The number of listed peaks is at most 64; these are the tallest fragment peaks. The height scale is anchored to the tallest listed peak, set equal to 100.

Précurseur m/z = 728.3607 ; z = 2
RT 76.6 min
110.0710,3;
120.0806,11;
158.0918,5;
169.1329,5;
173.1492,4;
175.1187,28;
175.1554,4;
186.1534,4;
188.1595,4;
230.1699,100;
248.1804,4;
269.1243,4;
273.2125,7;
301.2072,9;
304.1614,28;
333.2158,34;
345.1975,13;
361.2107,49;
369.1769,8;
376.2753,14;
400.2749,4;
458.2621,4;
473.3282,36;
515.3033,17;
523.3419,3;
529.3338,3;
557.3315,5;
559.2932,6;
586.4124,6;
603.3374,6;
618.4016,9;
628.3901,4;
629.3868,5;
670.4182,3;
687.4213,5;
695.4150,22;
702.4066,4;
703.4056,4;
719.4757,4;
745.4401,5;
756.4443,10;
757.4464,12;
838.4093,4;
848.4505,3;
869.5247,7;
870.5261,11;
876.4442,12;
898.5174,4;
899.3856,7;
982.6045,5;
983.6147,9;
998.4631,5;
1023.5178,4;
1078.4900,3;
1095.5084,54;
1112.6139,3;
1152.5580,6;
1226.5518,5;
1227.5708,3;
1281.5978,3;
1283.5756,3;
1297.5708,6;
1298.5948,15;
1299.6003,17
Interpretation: (+229.16)-MPVGDFFEER
Conf.: 99%
Mods: a TMT 6/10/11-plex tag on the N-terminus; Molecular formula: C63[13C]4H99N14[15N]O19S; Calculated monoisotopic mass: 1454.7067 Da; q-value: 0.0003; Order not fixed by the main ion series: G4-F6
Ions assigned: 120.0806 F immonium; 158.0918 y1-NH3; 175.1187 y1; 230.1699 tag ion; 304.1614 y2; 333.2158 a1; 361.2107 b1; 369.1769 int PVGD; 458.2621 b2; 529.3338 a3; 557.3315 b3; 848.4505 a6; 876.4442 b6; 899.3856 y7; 998.4631 y8; 1023.5178 b7; 1078.4900 y9-NH3; 1095.5084 y9; 1152.5580 b8; 1281.5978 b9
Likely co-fragmented peptide: (+229.16)-AVDLQILPK(+229.16) (2+, m/z 727.97): 376.2753 y1; 400.2749 b2; 473.3282 y2; 515.3033 b3; 586.4124 y3; 628.3901 b4; 756.4443 b5; 869.5247 b6

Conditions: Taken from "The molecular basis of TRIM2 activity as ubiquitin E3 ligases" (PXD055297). The study covers Homo sapiens and Mus musculus. Lysis, reduction/alkylation, SP3 trypsin digestion, TMT isobaric labelling, pooling, offline high pH reversed-phase fractionation; nanoLC C18 with DDA on Orbitrap Fusion Lumos, positive mode. Conditions of this sample: method: TMT isobaric labelling, high pH reversed-phase fractionation, nanoLC-MS/MS DDA; fraction: fraction 11. Protease: trypsin. The data were collected using HCD fragmentation.